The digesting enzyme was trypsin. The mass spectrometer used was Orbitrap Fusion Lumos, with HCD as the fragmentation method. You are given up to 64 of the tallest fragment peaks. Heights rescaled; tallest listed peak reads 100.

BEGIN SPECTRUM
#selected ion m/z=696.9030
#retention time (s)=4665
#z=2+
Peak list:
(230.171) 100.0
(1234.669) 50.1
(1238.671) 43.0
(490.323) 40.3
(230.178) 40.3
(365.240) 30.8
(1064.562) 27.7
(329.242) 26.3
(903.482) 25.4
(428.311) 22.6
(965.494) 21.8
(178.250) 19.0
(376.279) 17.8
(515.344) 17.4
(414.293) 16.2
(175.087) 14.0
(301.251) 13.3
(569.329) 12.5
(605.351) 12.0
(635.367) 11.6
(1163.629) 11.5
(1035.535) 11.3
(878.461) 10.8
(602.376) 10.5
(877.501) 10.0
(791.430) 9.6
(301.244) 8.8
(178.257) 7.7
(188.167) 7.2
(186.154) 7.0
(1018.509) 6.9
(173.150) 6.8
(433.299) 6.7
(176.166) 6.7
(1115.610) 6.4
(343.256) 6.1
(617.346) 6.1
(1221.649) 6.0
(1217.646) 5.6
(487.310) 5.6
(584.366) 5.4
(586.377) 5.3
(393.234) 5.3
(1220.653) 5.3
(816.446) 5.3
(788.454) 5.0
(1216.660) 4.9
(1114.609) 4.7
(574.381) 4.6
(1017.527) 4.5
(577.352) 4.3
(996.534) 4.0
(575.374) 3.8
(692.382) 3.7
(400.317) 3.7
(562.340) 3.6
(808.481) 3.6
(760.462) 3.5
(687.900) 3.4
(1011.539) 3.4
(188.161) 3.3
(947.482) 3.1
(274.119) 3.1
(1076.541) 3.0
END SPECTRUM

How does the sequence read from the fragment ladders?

The precursor appears at m/z 696.9030 with charge 2+; its neutral mass is 1391.791 Da.

y series read C-terminus first; origin at water plus a proton (19.018):
y1 376.279: +357.261 = K(+229.16)
y2 490.323: +114.044 = N
y3 605.351: +115.028 = D
y4 791.430: +186.079 = W
y5 878.461: +87.031 = S
y6 965.494: +87.033 = S
y7 1064.562: +99.068 = V
Gap between the last y ion and the whole peptide (MH+): 328.24 = V with the terminal +229.16

b series (read from the N-terminus; start 1.007, a proton):
b1 329.242: +328.235 = V with the terminal +229.16
b2 428.311: +99.069 = V
b3 515.344: +87.033 = S
b4 602.376: +87.032 = S
b5 788.454: +186.078 = W
b6 903.482: +115.028 = D
b7 1017.527: +114.045 = N
Step from the last b ion to MH+ less water: 357.26 = K(+229.16)

The peptide that matches is [TMT6plex]-VVSSWDNK[TMT6plex], with a calculated mass of 1391.781 Da.

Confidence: 99%
Peak assignments: cleaved tag at 230.171; y2 at 490.323; y7 at 1064.562; b1 at 329.242; b6 at 903.482; b2 at 428.311; y6 at 965.494; y1 at 376.279; b3 at 515.344; y3 at 605.351; y5 at 878.461; b4 at 602.376; y4 at 791.430; a1 at 301.244; b4-H2O at 584.366; b5 at 788.454; a4 at 574.381; b7 at 1017.527; a2 at 400.317; a5 at 760.462; precursor-H2O++ at 687.900; y6-H2O at 947.482